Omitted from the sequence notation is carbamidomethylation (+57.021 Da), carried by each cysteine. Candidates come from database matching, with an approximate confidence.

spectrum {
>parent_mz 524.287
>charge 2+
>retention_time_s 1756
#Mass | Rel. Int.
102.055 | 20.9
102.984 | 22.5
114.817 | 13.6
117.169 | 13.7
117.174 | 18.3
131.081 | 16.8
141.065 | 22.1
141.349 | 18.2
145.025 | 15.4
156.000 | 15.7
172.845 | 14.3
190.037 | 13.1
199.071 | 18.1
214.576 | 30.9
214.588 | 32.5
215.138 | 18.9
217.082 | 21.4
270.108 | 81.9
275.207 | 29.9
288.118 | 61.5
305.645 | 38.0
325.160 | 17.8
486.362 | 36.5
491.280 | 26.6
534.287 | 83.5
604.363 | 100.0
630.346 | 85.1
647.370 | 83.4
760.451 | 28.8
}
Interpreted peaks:
534.287 → y4
647.370 → y5 +I
760.451 → y6 +I
288.118 → b3 +ASE
630.346 → y5-NH3
141.065 → b2-H2O
270.108 → b3-H2O
131.081 → a2
199.071 → internal SE-H2O
217.082 → internal SE
102.055 → Imm-E
Possible identities:
* ASEIISEK[Carbamyl]K (confidence 0.25)
* ASEIISEKK[Carbamyl] (confidence 0.10)
The site of the modification is ambiguous.
Observed mass: 1046.559 Da

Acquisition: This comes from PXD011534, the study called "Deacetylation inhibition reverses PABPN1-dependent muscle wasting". Sample source (organism): Mus musculus. Sample details: genotype: PABPN1 knockdown (shRNA); extract: acetyl-lysine peptide enrichment. Protease for the digest: trypsin. Analysis was carried out on Q Exactive.